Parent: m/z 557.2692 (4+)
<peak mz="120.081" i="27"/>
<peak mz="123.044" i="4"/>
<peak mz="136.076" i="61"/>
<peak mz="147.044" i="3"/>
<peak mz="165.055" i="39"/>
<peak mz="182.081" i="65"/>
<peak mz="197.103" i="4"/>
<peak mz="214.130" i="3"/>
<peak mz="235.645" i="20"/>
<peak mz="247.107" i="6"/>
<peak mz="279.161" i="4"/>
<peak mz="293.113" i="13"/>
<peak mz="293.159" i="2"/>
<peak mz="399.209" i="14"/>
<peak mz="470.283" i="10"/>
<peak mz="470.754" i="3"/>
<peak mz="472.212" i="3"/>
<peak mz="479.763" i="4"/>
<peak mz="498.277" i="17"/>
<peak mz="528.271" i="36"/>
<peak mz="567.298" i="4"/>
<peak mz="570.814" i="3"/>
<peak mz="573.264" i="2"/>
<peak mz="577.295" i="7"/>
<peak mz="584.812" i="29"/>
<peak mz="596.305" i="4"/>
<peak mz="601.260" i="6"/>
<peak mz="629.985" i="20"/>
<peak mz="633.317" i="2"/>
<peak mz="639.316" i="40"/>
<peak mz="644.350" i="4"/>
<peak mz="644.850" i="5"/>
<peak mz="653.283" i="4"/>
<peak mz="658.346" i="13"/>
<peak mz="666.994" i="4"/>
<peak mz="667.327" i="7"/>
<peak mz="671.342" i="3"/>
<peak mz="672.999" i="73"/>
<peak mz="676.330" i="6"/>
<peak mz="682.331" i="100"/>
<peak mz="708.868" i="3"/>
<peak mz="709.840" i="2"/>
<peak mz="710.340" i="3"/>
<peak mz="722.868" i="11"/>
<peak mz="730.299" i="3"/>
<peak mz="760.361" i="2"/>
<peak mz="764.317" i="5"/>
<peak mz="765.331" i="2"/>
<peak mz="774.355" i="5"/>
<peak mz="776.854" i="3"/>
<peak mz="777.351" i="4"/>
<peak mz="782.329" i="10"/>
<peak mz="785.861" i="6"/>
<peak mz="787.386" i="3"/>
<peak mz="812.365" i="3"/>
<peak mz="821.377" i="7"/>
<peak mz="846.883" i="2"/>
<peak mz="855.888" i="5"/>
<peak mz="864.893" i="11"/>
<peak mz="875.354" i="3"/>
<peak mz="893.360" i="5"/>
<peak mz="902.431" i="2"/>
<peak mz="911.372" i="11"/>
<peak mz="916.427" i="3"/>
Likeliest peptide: GRAGGVSAQRDLFEERGEEY
Estimated confidence: 99%
Mods: none; Calculated monoisotopic mass: 2225.0461 Da; Explained intensity: 69%; Cleavages seen: 15 of 19; Precursor neutral mass: 2225.048 Da
Ion assignments:
120.081 → Imm-F
136.076 → Imm-Y
182.081 → y1
197.103 → b2-17
214.130 → b2
293.113 → y2-18
293.159 → b7^2+
399.209 → b5
470.283 → a6
470.754 → b10^2+
472.212 → EERG internal
498.277 → b6
528.271 → b11^2+
567.298 → b7-18
577.295 → b16^3+
584.812 → b12^2+
596.305 → b17^3+
639.316 → b18^3+
653.283 → y5
658.346 → b13^2+
682.331 → b19^3+
722.868 → b14^2+
764.317 → y6-18
776.854 → y12-18^2+
777.351 → y12-17^2+
782.329 → y6
785.861 → y12^2+
787.386 → b15^2+
812.365 → y13-18^2+
821.377 → y13^2+
855.888 → y14-18^2+
864.893 → y14^2+
893.360 → y7-18
911.372 → y7

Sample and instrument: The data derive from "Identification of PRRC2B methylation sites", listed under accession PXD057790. Organism: Homo sapiens. Sample conditions: strain: HEK 293T; extract: chymotrypsin digest. The digest was prepared with chymotrypsin. Fragment spectra were generated by HCD and measured on Q Exactive.